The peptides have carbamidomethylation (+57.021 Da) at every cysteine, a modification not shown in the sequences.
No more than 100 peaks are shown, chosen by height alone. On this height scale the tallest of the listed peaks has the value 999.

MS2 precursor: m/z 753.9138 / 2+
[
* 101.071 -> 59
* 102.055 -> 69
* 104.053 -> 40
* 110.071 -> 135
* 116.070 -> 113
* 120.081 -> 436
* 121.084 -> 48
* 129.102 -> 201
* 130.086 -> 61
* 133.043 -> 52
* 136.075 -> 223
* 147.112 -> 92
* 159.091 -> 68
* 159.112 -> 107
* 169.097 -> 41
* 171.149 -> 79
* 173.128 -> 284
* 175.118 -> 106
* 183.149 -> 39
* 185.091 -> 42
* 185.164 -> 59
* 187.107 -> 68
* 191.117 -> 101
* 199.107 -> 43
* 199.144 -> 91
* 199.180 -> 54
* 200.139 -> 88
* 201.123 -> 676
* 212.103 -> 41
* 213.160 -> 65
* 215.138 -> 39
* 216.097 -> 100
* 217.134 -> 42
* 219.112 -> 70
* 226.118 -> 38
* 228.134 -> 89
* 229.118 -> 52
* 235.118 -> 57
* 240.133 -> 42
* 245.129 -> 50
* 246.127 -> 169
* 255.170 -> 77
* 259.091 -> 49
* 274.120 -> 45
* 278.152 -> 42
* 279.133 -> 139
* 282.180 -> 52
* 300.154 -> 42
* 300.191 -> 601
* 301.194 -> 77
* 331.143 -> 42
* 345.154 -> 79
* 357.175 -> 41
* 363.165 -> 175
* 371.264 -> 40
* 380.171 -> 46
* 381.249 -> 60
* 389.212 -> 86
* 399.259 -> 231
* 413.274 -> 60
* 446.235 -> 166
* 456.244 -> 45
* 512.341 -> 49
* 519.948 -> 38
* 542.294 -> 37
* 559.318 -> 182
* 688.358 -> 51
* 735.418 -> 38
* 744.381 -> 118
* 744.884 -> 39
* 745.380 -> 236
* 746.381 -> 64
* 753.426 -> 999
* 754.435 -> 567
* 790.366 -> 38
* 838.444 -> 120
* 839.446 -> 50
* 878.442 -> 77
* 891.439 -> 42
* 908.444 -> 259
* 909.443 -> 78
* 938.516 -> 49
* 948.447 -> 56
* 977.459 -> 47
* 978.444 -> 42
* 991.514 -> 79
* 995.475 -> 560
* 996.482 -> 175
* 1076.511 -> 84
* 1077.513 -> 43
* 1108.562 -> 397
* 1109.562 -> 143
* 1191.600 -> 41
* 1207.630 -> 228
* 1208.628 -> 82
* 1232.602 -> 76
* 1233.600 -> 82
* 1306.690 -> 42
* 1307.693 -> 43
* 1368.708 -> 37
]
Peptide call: SLVVLSYGELGNQK
Chance of being right: 99%
Modified residues: none; Formula: C67H111N17O22; Theoretical neutral mass: 1505.8090 Da; Bond coverage: 11 of 13; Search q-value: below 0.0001; Order taken from the database: S1-L2, N12-Q13
Peak annotations:
  101.071 imm. Q
  102.055 imm. E
  129.102 y1-H2O
  130.086 y1-NH3
  136.075 imm. Y
  147.112 y1
  171.149 int. VV-CO
  173.128 a2
  185.164 int. LV-CO
  199.144 int. VV
  201.123 b2
  213.160 int. LV
  282.180 b3-H2O
  300.154 int. GEL
  300.191 b3
  301.194 b3 iso1
  357.175 int. GELG
  371.264 a4
  381.249 b4-H2O
  389.212 y3
  399.259 b4
  446.235 y4
  512.341 b5
  542.294 y5-NH3
  559.318 y5
  688.358 y6
  745.380 y7
  746.381 y7 iso1
  908.444 y8
  909.443 y8 iso1
  977.459 y9-H2O
  978.444 y9-NH3
  995.475 y9
  996.482 y9 iso1
  1108.562 y10
  1109.562 y10 iso1
  1207.630 y11
  1208.628 y11 iso1
  1306.690 y12
  1307.693 y12 iso1

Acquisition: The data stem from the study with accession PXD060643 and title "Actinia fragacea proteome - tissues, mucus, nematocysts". Sample: Actinia fragacea. Recorded for this sample: material: nematocysts; extract: SDT buffer protein extract, trypsin digest. Cleaved with trypsin. Spectrometer: Q Exactive HF.